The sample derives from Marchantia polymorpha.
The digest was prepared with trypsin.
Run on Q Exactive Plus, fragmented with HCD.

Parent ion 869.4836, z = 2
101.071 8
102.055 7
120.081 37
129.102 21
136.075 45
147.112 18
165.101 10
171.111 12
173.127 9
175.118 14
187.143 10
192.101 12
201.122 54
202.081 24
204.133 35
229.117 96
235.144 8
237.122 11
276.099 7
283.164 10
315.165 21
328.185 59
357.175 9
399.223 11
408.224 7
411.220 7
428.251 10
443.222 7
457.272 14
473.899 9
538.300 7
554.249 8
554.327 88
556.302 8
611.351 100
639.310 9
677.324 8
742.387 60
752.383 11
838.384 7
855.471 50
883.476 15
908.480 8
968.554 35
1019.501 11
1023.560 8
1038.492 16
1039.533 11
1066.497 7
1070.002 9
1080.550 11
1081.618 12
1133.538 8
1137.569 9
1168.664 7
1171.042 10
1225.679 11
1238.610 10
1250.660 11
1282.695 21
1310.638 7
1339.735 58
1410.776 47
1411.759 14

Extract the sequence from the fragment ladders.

Precursor at m/z 869.4836 and 2+, hence neutral mass 1736.953 Da.

y ladder, starting at 19.018 for water plus a proton, read from the C-terminus:
y1 147.112: +128.094 = K
y2 204.133: +57.021 = G
y(n) 457.272: +253.139 = possibly P + R (order not shown)
y(n) 554.327: +97.055 = P
y(n) 611.351: +57.024 = G
y(n) 742.387: +131.036 = M
y(n) 855.471: +113.084 = L/I
y(n) 968.554: +113.083 = L/I
y(n) 1168.664: +200.110 = possibly L/I + S, or T + V (order not shown)
y(n) 1339.735: +171.071 = possibly G + N (order not shown)
y(n) 1410.776: +71.041 = A
How far from the last y ion to MH+? 327.18 = a gap, not read here

The b series goes from the N-terminus, and its starting value is a proton (1.007):
b2 229.117: +228.110 = possibly D + L/I, or E + V, or M + P (order not shown)
b3 328.185: +99.068 = V
b4 399.223: +71.038 = A
b(n) 883.476: +484.253 = a gap, not read here

Putting the steps together: <228.110>VA<171.071><200.110>LLMGP<253.139>GK. This is not a full sequence. L = Leu or Ile.

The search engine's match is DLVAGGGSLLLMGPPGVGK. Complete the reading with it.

Gap 228.110 -> DL (228.111)
Gap 171.071 -> GGG (171.064)
Gap 200.110 -> SL (200.116)
Gap 253.139 -> PGV (253.143)
The peptide's calculated mass is 1736.949 Da.

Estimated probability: 99%
Ions assigned: 611.351 [y7]; 229.117 [b2]; 554.327 [y6]; 742.387 [y8]; 328.185 [b3]; 1339.735 [y15]; 201.122 [a2]; 855.471 [y9]; 1410.776 [y16]; 204.133 [y2]; 968.554 [y10]; 202.081 [int. GGS]; 129.102 [y1-H2O]; 315.165 [int. GGSL]; 147.112 [y1]; 883.476 [b10]; 457.272 [y5]; 171.111 [int. VA]; 752.383 [b9-H2O]; 399.223 [b4]; 639.310 [b8-H2O]; 408.224 [int. PPGVG]; 1168.664 [y12]